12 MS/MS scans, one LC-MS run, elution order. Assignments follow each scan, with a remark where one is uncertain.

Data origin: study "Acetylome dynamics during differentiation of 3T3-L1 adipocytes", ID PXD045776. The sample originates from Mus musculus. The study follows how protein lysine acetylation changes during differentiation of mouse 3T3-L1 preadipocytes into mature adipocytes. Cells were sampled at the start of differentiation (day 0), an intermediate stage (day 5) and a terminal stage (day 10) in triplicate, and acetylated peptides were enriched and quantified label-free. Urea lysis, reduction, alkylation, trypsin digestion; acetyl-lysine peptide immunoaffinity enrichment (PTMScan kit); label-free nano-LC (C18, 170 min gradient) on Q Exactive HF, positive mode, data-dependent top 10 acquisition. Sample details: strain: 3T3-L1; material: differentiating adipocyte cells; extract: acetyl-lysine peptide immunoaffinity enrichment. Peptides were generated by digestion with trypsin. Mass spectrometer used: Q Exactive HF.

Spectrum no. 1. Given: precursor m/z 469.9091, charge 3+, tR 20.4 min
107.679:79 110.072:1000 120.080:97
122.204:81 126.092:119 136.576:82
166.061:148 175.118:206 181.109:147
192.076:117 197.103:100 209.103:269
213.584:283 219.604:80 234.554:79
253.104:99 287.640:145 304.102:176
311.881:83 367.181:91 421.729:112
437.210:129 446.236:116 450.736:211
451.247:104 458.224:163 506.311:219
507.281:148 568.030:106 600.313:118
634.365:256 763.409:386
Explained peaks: 110.07 imm(H), 120.08 imm(F), 175.12 y1, 181.11 a2, 209.10 b2, 450.74 y6^2, 506.31 y3, 507.28 y7^2, 600.31 y9^2, 634.37 y4, 763.41 y5
Putative peptide: AHGELHEQFK(prop)R
Confidence: 0.90
Intensity explained: 55% | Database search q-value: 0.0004 | Neutral mass: 1406.705 Da

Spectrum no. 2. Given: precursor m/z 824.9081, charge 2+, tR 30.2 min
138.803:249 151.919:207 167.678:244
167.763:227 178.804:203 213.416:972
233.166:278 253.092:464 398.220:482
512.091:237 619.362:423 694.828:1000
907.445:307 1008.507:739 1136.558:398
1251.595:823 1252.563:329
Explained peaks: 233.17 a2, 253.09 internal-HD, 398.22 b3, 619.36 y4, 694.83 y11^2, 907.45 y7, 1008.51 y8, 1136.56 y9, 1251.60 y10
Putative peptide: FIHDQTSSNPK(prop)YR
Confidence: 0.85
Intensity explained: 65% | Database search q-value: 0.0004 | Neutral mass: 1647.802 Da

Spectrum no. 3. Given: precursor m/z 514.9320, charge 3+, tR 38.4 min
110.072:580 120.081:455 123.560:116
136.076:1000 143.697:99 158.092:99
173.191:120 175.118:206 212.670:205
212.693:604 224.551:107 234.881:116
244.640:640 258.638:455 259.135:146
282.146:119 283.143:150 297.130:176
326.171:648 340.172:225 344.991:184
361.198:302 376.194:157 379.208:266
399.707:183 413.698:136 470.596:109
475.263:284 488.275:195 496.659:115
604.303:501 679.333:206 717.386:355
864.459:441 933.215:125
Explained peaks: 110.07 imm(H), 120.08 imm(F), 136.08 imm(Y), 158.09 y1-NH3, 175.12 y1, 258.64 b4^2, 340.17 b5^2, 361.20 b3-H2O, 376.19 y3, 379.21 b3, 413.70 b6^2, 475.26 y4, 604.30 y5, 679.33 b5, 717.39 y6, 864.46 y7
Putative peptide: HGK(prop)HYFIEVNSR
Confidence: 0.90
Intensity explained: 58% | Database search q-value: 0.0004 | Neutral mass: 1541.774 Da

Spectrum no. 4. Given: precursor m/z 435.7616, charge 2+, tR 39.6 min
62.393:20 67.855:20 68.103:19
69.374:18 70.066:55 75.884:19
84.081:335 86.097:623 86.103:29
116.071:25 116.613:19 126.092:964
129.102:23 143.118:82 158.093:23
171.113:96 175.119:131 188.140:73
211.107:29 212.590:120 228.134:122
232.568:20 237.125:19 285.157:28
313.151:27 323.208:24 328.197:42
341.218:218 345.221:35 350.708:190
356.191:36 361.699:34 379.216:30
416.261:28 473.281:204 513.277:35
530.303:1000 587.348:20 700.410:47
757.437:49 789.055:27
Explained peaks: 86.10 imm(L/I), 143.12 a2, 158.09 y1-NH3, 171.11 b2, 175.12 y1, 285.16 b3, 350.71 y6^2, 379.22 y7^2, 416.26 y3, 473.28 y4, 700.41 y6, 757.44 y7
Putative peptide: LGNLGK(prop)GR
Confidence: 0.60
Could also be: AVQVGQLR, probability 0.05
Different peptides fit this precursor.
Neutral mass: 869.509 Da

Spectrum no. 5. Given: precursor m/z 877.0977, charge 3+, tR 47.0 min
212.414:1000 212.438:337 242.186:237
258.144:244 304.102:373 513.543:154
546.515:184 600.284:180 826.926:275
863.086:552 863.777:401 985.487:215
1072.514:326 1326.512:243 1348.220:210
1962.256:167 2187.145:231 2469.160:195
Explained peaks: 242.19 b2, 258.14 y2-H2O, 826.93 y14^2, 985.49 y8, 1072.51 y9
Putative peptide: LKEC(cam)C(cam)DK(ac)PLLEKSHC(cam)IAEVEK at M+1
Confidence: 0.35
Could also be: LKEC(cam)C(cam)DKPLLEK(ac)SHC(cam)IAEVEK at M+1, probability 0.20
The doubt is over which residue is modified.
Neutral mass: 2628.271 Da (M+1 peak)

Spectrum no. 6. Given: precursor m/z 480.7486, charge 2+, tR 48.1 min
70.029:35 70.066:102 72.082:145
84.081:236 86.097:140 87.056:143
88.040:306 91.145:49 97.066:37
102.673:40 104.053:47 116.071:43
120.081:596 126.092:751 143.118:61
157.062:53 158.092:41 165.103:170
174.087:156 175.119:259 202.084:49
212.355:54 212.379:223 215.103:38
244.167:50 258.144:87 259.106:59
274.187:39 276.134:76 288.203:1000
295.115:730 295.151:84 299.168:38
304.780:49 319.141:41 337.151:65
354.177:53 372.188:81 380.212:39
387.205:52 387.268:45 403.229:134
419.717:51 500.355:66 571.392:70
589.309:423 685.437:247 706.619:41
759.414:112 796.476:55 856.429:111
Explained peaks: 86.10 imm(L/I), 87.06 a1, 88.04 imm(D), 126.09 imm(K(ac)-NH3), 143.12 imm(K(ac)), 158.09 y1-NH3, 174.09 a2, 175.12 y1, 202.08 b2, 288.20 y2, 337.15 b5^2, 354.18 b3-H2O, 372.19 b3, 380.21 y5^2, 403.23 y3, 589.31 y4, 759.41 y5
Putative peptide: NSK(ac)WDLR
Confidence: 0.99
Intensity explained: 50% | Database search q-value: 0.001 | Neutral mass: 959.483 Da

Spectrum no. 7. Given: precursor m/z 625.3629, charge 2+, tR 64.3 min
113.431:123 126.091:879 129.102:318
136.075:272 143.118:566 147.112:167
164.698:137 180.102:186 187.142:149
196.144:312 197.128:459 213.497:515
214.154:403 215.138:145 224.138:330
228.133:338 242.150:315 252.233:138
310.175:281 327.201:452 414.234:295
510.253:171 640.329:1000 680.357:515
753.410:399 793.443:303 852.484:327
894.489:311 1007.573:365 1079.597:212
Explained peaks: 126.09 imm(K(ac)-NH3), 129.10 y1-H2O, 136.08 imm(Y), 143.12 imm(K(ac)), 147.11 y1, 214.15 a2, 224.14 b2-H2O, 242.15 b2, 310.18 y2, 510.25 y4, 680.36 y5, 793.44 y6, 894.49 y7, 1007.57 y8
Putative peptide: QLLTLK(ac)AEYK at M+1
Confidence: 0.99
Intensity explained: 50% | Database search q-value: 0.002 | Neutral mass: 1248.711 Da (M+1 peak)

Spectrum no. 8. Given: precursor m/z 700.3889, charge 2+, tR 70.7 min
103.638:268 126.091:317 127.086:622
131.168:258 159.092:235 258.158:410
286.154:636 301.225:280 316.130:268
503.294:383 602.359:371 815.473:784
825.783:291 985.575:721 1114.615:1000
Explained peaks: 126.09 imm(K(ac)-NH3), 159.09 imm(W), 258.16 a2, 286.15 b2, 316.13 internal-WE, 503.29 y4, 602.36 y5, 815.47 y7, 985.58 y9, 1114.62 y10
Putative peptide: VWEGLNVVK(ac)TGR
Confidence: 0.90
Intensity explained: 75% | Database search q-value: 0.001 | Neutral mass: 1398.763 Da

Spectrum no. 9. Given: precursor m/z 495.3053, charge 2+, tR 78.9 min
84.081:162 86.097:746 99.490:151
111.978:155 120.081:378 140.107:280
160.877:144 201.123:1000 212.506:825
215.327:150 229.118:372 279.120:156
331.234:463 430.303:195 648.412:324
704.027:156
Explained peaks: 84.08 imm(K-NH3), 86.10 imm(L/I), 120.08 imm(F), 201.12 a2, 229.12 b2, 331.23 y2, 430.30 y3, 648.41 y5
Putative peptide: DIIFAVK(prop)K
Confidence: 0.65
Could also be: DIIFAVKK(prop), probability 0.25
The doubt is over which residue is modified.
Neutral mass: 988.596 Da

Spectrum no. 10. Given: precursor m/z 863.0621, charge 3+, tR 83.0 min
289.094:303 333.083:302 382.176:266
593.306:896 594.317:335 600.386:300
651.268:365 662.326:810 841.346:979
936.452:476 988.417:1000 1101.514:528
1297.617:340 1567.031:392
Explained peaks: 289.09 internal-C(cam)Q, 593.31 y4, 841.35 b7, 988.42 b8, 1101.51 b9
Putative peptide: HVTEDC(cam)VFIYC(cam)QVGDK(ac)PYWK at M+1
Confidence: 0.30
Could also be: HVTEDC(cam)VFIYC(cam)Q(deam)VGDK(ac)PYWK, probability 0.30
Either deamidation, or the instrument picked a heavier isotope.
Neutral mass: 2586.164 Da (M+1 peak)

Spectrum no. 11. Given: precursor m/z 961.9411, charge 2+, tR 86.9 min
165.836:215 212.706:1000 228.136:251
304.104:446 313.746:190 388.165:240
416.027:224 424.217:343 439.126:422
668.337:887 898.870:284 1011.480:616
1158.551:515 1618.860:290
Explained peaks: 228.14 b2, 388.17 b3, 424.22 y4, 439.13 internal-C(cam)YD, 668.34 y6, 1011.48 y10, 1158.55 y11
Putative peptide: INC(cam)YDVFGAQSPFGGYK
Confidence: 0.90
Intensity explained: 55% | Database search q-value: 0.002 | Neutral mass: 1921.868 Da

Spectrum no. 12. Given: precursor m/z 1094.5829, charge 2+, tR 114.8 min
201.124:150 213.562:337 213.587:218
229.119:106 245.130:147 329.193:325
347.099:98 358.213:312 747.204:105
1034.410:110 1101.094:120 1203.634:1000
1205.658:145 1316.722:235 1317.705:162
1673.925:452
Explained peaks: 201.12 a2, 229.12 b2, 245.13 internal-PF, 329.19 y3, 358.21 internal-PFL, 1203.63 y11, 1316.72 y12, 1673.93 y15
Putative peptide: DLDK(ac)PFLLPVESVYSIPGR at M+1
Confidence: 0.90
Intensity explained: 68% | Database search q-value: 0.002 | Neutral mass: 2187.151 Da (M+1 peak)